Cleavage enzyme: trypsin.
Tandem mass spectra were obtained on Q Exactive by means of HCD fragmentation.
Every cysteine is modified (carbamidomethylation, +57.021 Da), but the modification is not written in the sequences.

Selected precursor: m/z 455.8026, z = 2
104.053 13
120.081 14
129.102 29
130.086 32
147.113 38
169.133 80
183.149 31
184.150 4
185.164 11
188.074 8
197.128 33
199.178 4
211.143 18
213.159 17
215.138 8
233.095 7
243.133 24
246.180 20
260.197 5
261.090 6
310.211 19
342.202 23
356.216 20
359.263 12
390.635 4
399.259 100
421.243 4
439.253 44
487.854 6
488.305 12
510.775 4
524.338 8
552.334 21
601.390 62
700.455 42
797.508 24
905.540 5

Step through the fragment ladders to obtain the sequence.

The precursor appears at m/z 455.8026 with charge 2+; its neutral mass is 909.591 Da.

Reading from the C-terminal end, the y series starts at water plus a proton (19.018):
y1 147.113: +128.095 = K
y2 246.180: +99.067 = V
y3 359.263: +113.083 = L/I
y4 488.305: +129.042 = E
y5 601.390: +113.085 = L/I
y6 700.455: +99.065 = V
y7 797.508: +97.053 = P
Last y ion to whole peptide (MH+): 113.09 = L/I

b ions, from the N-terminus, starting at a proton (1.007):
b2 211.143: +210.136 = a gap that fits L/I + P (order open)
b3 310.211: +99.068 = V
b5 552.334: +242.123 = a gap that fits E + L/I, or K + N (order open)
Delta (MH+ - H2O - last b): 340.25 = a gap that this step does not resolve

The matched sequence, LPVLEIVK, has a theoretical mass of 909.590 Da. The mass differences alone cannot distinguish L from I.

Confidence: 0.99
Fragment ions: 147.11 (y1), 246.18 (y2), 359.26 (y3), 488.31 (y4), 601.39 (y5), 700.46 (y6), 797.51 (y7), 399.26 (y7(2+)), 211.14 (b2), 310.21 (b3), 552.33 (b5), 129.10 (y1-18), 130.09 (y1-17), 183.15 (a2), 524.34 (a5), 169.13 (int(PV-28)), 185.16 (int(VL-28)), 197.13 (int(PV)), 213.16 (int(VL)), 215.14 (int(LE-28)), 243.13 (int(LE)), 342.20 (int(VLE)), 356.22 (int(LEI)), 439.25 (int(PVLE)), 184.15 (a2 13C)